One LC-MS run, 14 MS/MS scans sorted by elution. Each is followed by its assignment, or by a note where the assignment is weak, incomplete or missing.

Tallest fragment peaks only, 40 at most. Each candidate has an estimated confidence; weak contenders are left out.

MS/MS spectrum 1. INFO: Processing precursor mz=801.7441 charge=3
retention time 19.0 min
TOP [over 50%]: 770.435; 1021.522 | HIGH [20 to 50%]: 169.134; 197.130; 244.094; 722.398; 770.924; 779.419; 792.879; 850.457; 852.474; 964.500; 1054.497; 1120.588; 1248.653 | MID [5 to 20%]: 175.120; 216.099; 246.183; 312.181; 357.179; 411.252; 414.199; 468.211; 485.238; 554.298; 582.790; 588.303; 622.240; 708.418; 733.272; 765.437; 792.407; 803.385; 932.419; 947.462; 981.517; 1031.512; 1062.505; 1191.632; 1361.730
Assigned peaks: b7+ = 779.419 | y18++ = 1054.497 | b2+ = 197.130 | a2+ = 169.134 | y8+ = 947.462 | y2+ = 246.183 | y9+ = 1062.505
Putative IDs: {"VPVPEDK(me)YTAQVDAEEKEDVK": 0.20, "VPVPE(me)DKYTAQVDAEEKEDVK": 0.05, "VPVPED(me)KYTAQVDAEEKEDVK": 0.05}
The doubt is over which residue is modified.
Measured neutral mass: 2402.210 Da

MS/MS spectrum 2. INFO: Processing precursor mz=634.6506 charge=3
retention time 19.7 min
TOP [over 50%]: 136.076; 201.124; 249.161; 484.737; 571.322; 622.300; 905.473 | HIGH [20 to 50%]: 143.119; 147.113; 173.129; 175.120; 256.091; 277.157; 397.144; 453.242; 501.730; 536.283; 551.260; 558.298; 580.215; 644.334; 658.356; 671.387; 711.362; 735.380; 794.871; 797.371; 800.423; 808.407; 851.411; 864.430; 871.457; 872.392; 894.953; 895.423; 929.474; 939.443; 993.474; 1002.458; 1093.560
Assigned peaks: imm(Y) = 136.076 | y9+ = 905.473 | b2+ = 201.124 | a2+ = 173.129 | y5++ = 277.157 | y1+ = 147.113 | y16++ = 851.411 | y9++ = 453.242 | y7+ = 711.362 | y15++ = 794.871 | y11+ = 1093.560
Putative IDs: {"LSLEGDH(cam)STPPSAYGSVK": 0.35}
Measured neutral mass: 1900.930 Da

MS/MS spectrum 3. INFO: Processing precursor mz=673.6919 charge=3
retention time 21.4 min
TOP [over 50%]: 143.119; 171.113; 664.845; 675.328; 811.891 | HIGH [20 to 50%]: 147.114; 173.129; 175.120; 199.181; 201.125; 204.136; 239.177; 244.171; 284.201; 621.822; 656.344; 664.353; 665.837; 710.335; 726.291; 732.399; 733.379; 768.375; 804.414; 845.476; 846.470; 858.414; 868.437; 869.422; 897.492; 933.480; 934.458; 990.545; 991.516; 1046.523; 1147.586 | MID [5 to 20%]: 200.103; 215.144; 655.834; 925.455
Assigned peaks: y17++ = 811.891 | b2+ = 171.113 | a2+ = 143.119 | b3+ = 284.201 | y16++ = 768.375 | y9+ = 897.492 | y18++ = 868.437 | y1+ = 147.114 | y2+ = 204.136
Putative IDs: {"VALLSGGGSGH(cam)EPAHAGFIGK": 0.30}
Measured neutral mass: 2018.054 Da

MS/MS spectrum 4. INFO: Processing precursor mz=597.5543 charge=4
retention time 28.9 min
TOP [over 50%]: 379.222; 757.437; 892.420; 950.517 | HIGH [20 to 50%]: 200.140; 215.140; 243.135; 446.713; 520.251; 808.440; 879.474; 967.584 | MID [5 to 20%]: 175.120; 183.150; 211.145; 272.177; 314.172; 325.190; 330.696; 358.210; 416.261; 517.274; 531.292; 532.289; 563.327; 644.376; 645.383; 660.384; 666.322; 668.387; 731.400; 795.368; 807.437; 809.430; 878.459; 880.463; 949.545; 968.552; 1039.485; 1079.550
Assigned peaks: y1+ = 175.120 | y4+ = 517.274 | y6+ = 731.400
Putative IDs: {"SLHLDPENH(cam)SPPFQTINVER": 0.10, "(cam)-SLHLDPENHSPPFQTINVER": 0.10, "SLH(cam)LDPENHSPPFQTINVER": 0.10}
The doubt is over which residue is modified.
Measured neutral mass: 2386.188 Da

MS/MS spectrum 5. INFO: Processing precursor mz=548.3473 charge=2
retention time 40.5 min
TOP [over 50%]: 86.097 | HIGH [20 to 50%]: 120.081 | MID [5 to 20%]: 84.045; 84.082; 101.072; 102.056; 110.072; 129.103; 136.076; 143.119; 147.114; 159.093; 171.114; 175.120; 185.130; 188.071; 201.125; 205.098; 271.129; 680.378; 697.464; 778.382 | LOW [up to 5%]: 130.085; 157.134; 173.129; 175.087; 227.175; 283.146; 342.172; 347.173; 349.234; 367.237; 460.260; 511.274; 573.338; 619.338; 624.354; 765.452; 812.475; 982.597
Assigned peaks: imm(L/I) = 86.097 | y6+ = 697.464 | y1-H2O+ = 129.103 | a2+ = 143.119 | b2+ = 171.114 | imm(K-NH3) = 84.082 | y1+ = 147.114 | internal-LA = 185.130 | y2-NH3+ = 201.125 | internal-LL = 227.175 | b7+ = 765.452 | y1-NH3+ = 130.085 | internal-PK(fo)L = 367.237 | internal-LA-CO = 157.134 | y9+ = 982.597 | y6++ = 349.234
Putative IDs: {"LGLDPK(fo)LLAK": 0.85}
Chemical formula: C51H90N12O14; Calculated monoisotopic mass: 1094.6699 Da; Measured neutral mass: 1094.680 Da

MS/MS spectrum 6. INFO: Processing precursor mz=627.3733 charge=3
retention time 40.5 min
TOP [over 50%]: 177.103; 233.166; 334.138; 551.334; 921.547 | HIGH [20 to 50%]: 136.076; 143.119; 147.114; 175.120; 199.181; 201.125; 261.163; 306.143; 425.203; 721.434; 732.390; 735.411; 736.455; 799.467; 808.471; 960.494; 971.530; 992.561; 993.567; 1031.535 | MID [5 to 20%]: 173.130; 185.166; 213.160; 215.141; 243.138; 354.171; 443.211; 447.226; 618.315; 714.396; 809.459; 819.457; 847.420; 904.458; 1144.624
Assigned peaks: y9+ = 1031.535 | y2-NH3+ = 201.125 | y1+ = 147.114 | y6+ = 732.390 | y8+ = 960.494 | y10+ = 1144.624 | y7+ = 847.420 | y13++ = 714.396
Putative IDs: {"KNPLGLIIALDENK(me)EAK": 0.20, "KNPLGLIIALDE(me)NKEAK": 0.10, "KNPLGLIIALDENKE(me)AK": 0.10}
The doubt is over which residue is modified.
Measured neutral mass: 1879.098 Da

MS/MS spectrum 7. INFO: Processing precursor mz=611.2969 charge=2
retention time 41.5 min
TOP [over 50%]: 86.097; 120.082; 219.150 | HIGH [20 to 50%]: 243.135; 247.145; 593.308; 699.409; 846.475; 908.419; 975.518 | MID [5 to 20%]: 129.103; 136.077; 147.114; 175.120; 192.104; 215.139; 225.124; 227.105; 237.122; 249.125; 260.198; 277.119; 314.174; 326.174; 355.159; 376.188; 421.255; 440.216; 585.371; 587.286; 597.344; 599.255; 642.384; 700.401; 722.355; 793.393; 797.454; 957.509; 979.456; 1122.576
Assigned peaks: imm(F) = 120.082 | imm(L/I) = 86.097 | b2+ = 243.135 | y8+ = 908.419 | y5+ = 593.308 | y7+ = 793.393 | y6+ = 722.355 | y1+ = 175.120 | a2+ = 215.139 | b3+ = 314.174 | y9+ = 979.456 | b2-H2O+ = 225.124 | y3+ = 421.255
Putative IDs: {"(fo)-TLADAEGDVFR": 0.80}
Measured neutral mass: 1220.579 Da

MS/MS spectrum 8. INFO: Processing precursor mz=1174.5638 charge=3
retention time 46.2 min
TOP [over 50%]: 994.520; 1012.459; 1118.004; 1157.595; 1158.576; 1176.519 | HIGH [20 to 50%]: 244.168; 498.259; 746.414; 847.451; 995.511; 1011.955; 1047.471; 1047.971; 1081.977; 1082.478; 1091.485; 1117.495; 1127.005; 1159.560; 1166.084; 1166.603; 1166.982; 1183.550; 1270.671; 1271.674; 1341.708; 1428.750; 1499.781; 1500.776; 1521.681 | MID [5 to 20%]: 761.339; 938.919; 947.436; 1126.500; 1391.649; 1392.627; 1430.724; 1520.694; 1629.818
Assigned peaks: -
Putative IDs: not identified
Measured neutral mass: 3520.670 Da

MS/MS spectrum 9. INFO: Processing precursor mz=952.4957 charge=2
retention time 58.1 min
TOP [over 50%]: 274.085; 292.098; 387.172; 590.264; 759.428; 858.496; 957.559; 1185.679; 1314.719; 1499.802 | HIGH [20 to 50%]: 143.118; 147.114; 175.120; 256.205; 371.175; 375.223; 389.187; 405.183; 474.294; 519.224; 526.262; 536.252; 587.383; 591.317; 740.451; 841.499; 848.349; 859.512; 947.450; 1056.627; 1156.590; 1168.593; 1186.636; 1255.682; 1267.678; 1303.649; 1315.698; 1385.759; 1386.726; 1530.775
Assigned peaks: y7+ = 759.428 | y9+ = 957.559 | b2+ = 292.098 | y8+ = 858.496 | b2-H2O+ = 274.085 | b5+ = 590.264 | y14+ = 1499.802 | b3-H2O+ = 387.172 | y12+ = 1314.719 | y11+ = 1185.679 | y10+ = 1056.627 | b4+ = 519.224 | y13+ = 1385.759 | b7+ = 848.349 | b3+ = 405.183 | y5+ = 587.383 | y1+ = 147.114 | b5-CH4SO+ = 526.262 | y4+ = 474.294 | y3+ = 375.223
Putative IDs: {"(cam)-M(ox)SINAEEVVVGDLVEVK": 0.75}
Measured neutral mass: 1902.977 Da

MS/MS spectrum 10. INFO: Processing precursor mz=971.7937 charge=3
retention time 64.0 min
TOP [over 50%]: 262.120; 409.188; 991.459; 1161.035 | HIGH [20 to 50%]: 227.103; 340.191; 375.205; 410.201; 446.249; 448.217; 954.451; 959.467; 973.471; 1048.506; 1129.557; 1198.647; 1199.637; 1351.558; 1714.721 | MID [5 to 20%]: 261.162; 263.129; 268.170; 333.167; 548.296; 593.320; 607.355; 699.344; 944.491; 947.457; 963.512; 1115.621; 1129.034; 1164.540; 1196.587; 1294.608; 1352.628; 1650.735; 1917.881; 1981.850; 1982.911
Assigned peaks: b2+ = 262.120 | b3+ = 409.188 | y21++ = 1161.035 | internal-PEL = 340.191 | y15+ = 1714.721 | b11+ = 1199.637 | y4+ = 448.217 | internal-NFL = 375.205 | y12+ = 1351.558 | y21-CH4SO++ = 1129.034 | y18+ = 1981.850 | b5+ = 593.320
Putative IDs: {"FNFLAPELPAVSEFSTSETM(ox)GH(cam)SADR": 0.35}
Measured neutral mass: 2912.359 Da

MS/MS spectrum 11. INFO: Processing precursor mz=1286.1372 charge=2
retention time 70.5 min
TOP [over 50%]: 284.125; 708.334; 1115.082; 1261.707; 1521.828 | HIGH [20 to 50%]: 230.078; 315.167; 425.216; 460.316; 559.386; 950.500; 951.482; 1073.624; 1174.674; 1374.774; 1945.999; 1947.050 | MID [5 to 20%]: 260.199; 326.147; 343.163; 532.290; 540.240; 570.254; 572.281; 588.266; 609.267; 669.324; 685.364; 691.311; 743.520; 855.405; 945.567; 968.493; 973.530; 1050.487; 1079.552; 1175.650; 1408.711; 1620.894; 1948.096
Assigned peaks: y8+ = 950.500 | b7-H2O+ = 669.324 | b10+ = 1050.487 | b6-H2O+ = 570.254 | y12+ = 1408.711 | b6+ = 588.266 | y9+ = 1079.552
Putative IDs: {"(fo)-TVSGNTVEYALTDLEPATEYTLR": 0.35}
Measured neutral mass: 2570.260 Da

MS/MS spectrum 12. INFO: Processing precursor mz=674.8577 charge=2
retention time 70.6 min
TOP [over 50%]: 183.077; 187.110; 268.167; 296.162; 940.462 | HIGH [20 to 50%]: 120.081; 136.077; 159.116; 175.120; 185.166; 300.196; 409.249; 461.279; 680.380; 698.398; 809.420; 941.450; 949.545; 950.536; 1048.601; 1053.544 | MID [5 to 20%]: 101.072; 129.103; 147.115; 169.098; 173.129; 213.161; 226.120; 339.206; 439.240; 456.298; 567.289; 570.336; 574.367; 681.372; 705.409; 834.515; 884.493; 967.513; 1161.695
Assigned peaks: b3+ = 296.162 | y7+ = 940.462 | a3+ = 268.167 | b2+ = 183.077 | y8+ = 1053.544 | b4+ = 409.249 | imm(Y) = 136.077 | y6+ = 809.420 | y1+ = 175.120 | y5+ = 680.380 | y4+ = 567.289 | imm(Q) = 101.072
Putative IDs: {"(fo)-GPILMELQTYR": 0.90}
Chemical formula: C60H97N15O18S; Calculated monoisotopic mass: 1347.6857 Da; Measured neutral mass: 1347.701 Da

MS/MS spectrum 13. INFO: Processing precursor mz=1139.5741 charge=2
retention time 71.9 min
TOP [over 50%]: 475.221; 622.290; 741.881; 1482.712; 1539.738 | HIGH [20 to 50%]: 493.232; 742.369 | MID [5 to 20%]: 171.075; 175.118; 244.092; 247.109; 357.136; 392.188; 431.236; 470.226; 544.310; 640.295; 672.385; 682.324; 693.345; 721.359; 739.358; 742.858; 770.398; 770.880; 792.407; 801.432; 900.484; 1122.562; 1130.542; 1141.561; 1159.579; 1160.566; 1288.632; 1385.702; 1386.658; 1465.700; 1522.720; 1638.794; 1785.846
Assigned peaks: y15+ = 1539.738 | b4-H2O+ = 475.221 | y14+ = 1482.712 | y14++ = 741.881 | b5-H2O+ = 622.290 | b4+ = 493.232 | b3+ = 392.188 | y16+ = 1638.794 | y7+ = 672.385 | y8+ = 801.432 | y9+ = 900.484 | y13+ = 1385.702 | b5+ = 640.295 | y15++ = 770.398 | y1+ = 175.118 | y11+ = 1159.579 | b6+ = 739.358 | y11-H2O+ = 1141.561 | y5+ = 544.310 | internal-PPEC(cam)VV = 682.324 | y13++ = 693.345 | y12+ = 1288.632 | y4+ = 431.236 | y15-NH3+ = 1522.720 | b6-H2O+ = 721.359 | p-H2O++ = 1130.542 | y14-NH3+ = 1465.700
Putative IDs: {"(fo)-TVYTFVGPPEC(cam)VVEGALNAAR": 0.85}
Chemical formula: C101H156N26O32S; Calculated monoisotopic mass: 2277.1100 Da; Measured neutral mass: 2277.134 Da

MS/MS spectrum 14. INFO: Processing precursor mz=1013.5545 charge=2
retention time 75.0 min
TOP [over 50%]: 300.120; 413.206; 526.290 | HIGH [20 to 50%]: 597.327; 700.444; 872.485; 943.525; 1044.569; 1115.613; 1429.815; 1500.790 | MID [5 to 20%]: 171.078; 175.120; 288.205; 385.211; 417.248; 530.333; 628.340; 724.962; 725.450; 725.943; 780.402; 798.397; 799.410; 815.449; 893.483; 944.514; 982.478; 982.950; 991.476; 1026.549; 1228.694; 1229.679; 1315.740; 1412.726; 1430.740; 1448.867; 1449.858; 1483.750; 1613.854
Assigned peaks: b4+ = 413.206 | b3+ = 300.120 | b5+ = 526.290 | y11+ = 1115.613 | y10+ = 1044.569 | y8+ = 872.485 | y6+ = 700.444 | y15+ = 1500.790 | y9+ = 943.525 | b6+ = 597.327 | b8+ = 798.397 | y2+ = 288.205 | y3+ = 417.248 | y12+ = 1228.694 | y13+ = 1315.740 | y1+ = 175.120 | b8-H2O+ = 780.402 | y4+ = 530.333 | a4+ = 385.211 | y14-NH3+ = 1412.726 | b9-H2O+ = 893.483 | b2+ = 171.078 | y10-H2O+ = 1026.549
Putative IDs: {"(fo)-AAELIANSLATAGDGLIELR": 0.90}
Chemical formula: C87H148N24O31; Calculated monoisotopic mass: 2025.0742 Da; Measured neutral mass: 2025.094 Da

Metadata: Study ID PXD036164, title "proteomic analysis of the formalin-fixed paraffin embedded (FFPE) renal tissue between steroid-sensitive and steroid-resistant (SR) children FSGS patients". organism=Homo sapiens. FFPE sections deparaffinized (xylene, ethanol series), lysed/reduced/alkylated at 99°C, trypsin digested, C18 desalted; EASY-nLC 1200 C18 75 min gradient on Q Exactive HF-X, DDA, HCD. Conditions of this sample: material: kidney biopsy, formalin-fixed paraffin-embedded; clinical group: focal segmental glomerulosclerosis (children). Protein cleavage by trypsin. The experiment used HCD for fragmentation.